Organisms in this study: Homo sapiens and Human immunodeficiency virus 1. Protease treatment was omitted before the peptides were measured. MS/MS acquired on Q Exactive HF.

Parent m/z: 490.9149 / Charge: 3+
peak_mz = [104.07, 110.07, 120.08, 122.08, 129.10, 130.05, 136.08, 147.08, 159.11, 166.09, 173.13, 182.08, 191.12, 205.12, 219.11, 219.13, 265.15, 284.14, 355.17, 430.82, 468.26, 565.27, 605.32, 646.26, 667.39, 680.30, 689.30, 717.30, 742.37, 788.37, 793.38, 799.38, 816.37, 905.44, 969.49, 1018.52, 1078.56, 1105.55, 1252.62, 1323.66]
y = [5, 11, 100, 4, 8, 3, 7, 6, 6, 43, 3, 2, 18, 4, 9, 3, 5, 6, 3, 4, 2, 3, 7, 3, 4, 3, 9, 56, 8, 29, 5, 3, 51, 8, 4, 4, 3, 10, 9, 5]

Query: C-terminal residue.
Glutamine, written Q.

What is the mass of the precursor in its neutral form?
1469.723 Da, the result of (m/z minus 1.00728) times 3.

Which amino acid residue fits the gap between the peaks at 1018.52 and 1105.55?
The peaks are 87.03 apart, matching serine (S) with residue mass 87.03.

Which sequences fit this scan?
#1 FAFSIYHHLAHQ: confident, 99%

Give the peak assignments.
120.08 F immonium
191.12 a2+
110.07 H immonium
1105.55 y9+
219.11 b2+
1252.62 y10+
905.44 y7+
742.37 y6+
605.32 y5+
136.08 Y immonium
147.08 y1+
284.14 y2+
1323.66 y11+
1018.52 y8+
130.05 y1-NH3+
355.17 y3+
468.26 y4+

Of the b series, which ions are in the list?
b2.

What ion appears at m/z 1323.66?
The ion y11+ gives the peak at m/z 1323.66; it corresponds to the last 11 residues (AFSIYHHLAHQ), charge 1+.

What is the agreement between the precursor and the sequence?
Theoretical m/z = 490.9141, thus error = +1.7 ppm.

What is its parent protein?
Alpha-1-antiproteinase (SERPINA1, P34955, Bos taurus), residues 55 to 66.